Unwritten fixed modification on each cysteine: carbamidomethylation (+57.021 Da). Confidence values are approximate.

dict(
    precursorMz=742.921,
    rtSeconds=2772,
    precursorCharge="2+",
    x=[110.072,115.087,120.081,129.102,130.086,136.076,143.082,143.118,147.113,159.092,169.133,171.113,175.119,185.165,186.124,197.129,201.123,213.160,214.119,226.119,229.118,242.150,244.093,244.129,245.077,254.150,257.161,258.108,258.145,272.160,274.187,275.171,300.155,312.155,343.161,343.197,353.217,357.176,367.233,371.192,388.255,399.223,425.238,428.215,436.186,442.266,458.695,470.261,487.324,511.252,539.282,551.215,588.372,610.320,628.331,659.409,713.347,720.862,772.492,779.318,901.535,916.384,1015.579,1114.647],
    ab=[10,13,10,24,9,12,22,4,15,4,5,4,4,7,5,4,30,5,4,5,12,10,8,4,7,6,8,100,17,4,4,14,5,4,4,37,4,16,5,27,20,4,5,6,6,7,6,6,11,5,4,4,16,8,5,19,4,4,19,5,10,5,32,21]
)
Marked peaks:
ion	m/z
y1 +K	147.113
y2 +Q	275.171
y3 +I	388.255
y4 +V	487.324
y5 +T	588.372
y6 +A	659.409
y7 +L	772.492
y8 +E	901.535
y9 +N	1015.579
y10 +V	1114.647
b2 +AA	143.082
b3 +D	258.108
b4 +I	371.192
b5 +V	470.261
b7 +NE	713.347
y1-H2O	129.102
y1-NH3	130.086
y2-H2O	257.161
y2-NH3	258.145
y8-H2O²⁺	442.266
a2	115.087
a4	343.197
internal-IV-CO	185.165
internal-VN-CO	186.124
internal-TV	201.123
internal-IV	213.160
internal-VN	214.119
internal-DI	229.118
internal-IQ	242.150
internal-NE	244.093
internal-ATV-H2O	254.150
internal-ATV	272.160
internal-ADI	300.155
internal-VNE	343.161
internal-NEL	357.176
internal-ADIV	399.223
internal-NELA	428.215
Best match: AADIVNELATVIQK, 99%
Elemental formula: C65H113N17O22
Share of listed intensity explained: 80%
Bond coverage: 12 of 13
Source protein: non-specific protein-tyrosine kinase (Cthe_1363, A3DF66)
Residues: 131-144
Species: Acetivibrio thermocellus
Order not shown by the fragments: none

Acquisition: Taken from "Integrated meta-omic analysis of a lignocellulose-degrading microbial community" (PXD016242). The sample: organism: SEM1b microbial consortium (Ruminiclostridium thermocellum, Coprothermobacter proteolyticus, Methanothermobacter thermautotrophicus and others); material: cells from culture; medium: spruce cellulose medium; time: 13 h. The peptides result from digestion with trypsin. Fragmentation by HCD; spectra measured on Q Exactive.